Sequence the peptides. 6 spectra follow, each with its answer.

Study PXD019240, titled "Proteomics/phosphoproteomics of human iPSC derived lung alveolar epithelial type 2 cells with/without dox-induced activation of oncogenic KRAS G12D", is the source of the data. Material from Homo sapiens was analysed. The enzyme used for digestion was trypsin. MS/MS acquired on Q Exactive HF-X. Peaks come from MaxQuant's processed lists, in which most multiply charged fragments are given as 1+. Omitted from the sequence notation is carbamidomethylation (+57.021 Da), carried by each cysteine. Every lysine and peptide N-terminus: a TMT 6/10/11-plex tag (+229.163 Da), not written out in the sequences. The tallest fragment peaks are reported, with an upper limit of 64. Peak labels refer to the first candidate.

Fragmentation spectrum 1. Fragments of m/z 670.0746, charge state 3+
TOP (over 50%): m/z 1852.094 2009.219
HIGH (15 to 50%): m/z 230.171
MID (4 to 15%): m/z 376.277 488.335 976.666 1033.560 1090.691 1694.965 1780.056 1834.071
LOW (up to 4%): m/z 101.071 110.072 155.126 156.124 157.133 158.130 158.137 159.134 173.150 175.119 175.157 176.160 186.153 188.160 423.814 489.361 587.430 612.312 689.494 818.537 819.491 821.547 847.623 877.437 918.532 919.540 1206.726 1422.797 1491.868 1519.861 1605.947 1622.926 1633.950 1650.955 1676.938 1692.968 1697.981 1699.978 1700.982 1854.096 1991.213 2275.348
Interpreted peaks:
230.171: tag ion
376.277: y1
423.814: y3(2+)
488.335: y4(2+)
489.361: y2
587.430: b1
918.532: b4
1033.560: b5
1090.691: y5
1491.868: a7
1519.861: b7
Rank 1: KSEDDEKLK 90%

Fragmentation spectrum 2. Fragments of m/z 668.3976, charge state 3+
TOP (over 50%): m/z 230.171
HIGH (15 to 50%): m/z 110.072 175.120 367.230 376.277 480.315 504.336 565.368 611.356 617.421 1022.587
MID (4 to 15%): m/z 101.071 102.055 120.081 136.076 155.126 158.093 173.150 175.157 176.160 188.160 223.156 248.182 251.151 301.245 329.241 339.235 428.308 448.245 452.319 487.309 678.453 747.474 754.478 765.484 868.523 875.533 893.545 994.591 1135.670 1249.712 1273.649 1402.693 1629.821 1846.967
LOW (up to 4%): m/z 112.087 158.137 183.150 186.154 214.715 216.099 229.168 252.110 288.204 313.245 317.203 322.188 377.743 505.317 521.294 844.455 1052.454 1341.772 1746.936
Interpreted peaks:
101.071: immonium Q
102.055: immonium E
110.072: immonium H
230.171: tag ion
301.245: a1
329.241: b1
376.277: y1
377.743: y4(2+)
428.308: b2
487.309: y2-NH3
504.336: y2
565.368: b3
617.421: y3
678.453: b4
747.474: b5-H2O
754.478: y4
765.484: b5
868.523: y5
875.533: b6-H2O
893.545: b6
994.591: a7
1022.587: b7
1135.670: b8
1249.712: b9
Rank 1: VVHLSQEINHLQK 99%

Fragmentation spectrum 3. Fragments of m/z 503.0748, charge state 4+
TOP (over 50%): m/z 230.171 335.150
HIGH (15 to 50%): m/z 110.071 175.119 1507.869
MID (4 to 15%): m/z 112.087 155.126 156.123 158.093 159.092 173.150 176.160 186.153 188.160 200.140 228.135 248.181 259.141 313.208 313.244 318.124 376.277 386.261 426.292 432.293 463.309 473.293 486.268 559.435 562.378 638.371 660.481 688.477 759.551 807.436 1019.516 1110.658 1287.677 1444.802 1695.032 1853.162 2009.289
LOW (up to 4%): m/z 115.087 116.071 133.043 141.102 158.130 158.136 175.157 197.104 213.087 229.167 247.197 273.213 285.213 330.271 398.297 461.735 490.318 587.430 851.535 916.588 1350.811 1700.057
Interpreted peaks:
230.171: tag ion
376.277: y1
463.309: y2
559.435: a1
562.378: y3
587.430: b1
660.481: a2
688.477: b2
759.551: a3
916.588: b4
2009.289: precursor
Rank 1: KTVESSKVSK 90%

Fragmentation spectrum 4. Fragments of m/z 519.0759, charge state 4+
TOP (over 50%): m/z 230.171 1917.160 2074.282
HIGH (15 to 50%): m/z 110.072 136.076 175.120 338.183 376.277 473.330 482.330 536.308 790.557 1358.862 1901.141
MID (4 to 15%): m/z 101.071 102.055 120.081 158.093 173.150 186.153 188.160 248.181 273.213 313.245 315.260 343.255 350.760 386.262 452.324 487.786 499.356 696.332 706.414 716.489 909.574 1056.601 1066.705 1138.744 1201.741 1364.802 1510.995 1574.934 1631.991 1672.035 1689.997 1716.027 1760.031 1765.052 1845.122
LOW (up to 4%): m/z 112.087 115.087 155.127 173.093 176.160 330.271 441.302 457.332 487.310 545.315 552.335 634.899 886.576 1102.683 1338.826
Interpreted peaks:
102.055: immonium E
112.087: immonium R-NH3
230.171: tag ion
315.260: a1
343.255: b1
376.277: y1
482.330: b2-NH3
499.356: b2
536.308: y2
706.414: y4
909.574: b6
1364.802: y8
1574.934: y10
Rank 1: IRPLAEKTGICK 90%

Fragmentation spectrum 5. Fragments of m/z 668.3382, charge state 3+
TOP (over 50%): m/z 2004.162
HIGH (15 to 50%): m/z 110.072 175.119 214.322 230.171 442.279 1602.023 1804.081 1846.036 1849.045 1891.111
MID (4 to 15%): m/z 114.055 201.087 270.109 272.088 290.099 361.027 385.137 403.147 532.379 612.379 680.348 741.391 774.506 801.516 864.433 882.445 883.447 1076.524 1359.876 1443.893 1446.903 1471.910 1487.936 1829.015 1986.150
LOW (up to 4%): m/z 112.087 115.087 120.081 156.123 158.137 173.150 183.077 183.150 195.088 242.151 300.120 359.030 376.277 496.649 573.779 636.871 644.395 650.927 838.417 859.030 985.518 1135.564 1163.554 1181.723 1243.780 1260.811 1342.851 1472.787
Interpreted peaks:
110.072: immonium H
112.087: immonium R-NH3
120.081: immonium F
175.119: y1
230.171: tag ion
442.279: y4
680.348: b4
741.391: y7
864.433: b6-H2O
882.445: b6
883.447: b6 isotope
1076.524: b8
1135.564: a9
1163.554: b9
Rank 1: TFSDTTHGSVPSDPLGR 90%

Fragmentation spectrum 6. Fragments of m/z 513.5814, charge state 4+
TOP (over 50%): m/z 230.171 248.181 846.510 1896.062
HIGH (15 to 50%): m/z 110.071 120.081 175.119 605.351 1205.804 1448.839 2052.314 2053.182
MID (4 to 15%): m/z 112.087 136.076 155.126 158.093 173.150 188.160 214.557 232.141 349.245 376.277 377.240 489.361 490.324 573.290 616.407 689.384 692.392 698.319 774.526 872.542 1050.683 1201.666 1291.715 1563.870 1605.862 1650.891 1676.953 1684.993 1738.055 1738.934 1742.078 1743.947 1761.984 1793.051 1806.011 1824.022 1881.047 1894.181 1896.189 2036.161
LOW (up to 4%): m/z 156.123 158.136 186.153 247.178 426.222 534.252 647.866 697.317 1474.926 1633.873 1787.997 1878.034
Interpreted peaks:
136.076: immonium Y
230.171: tag ion
376.277: y1
489.361: y2
846.510: b4
1205.804: y6
Rank 1: GKSDPYVKLK 90%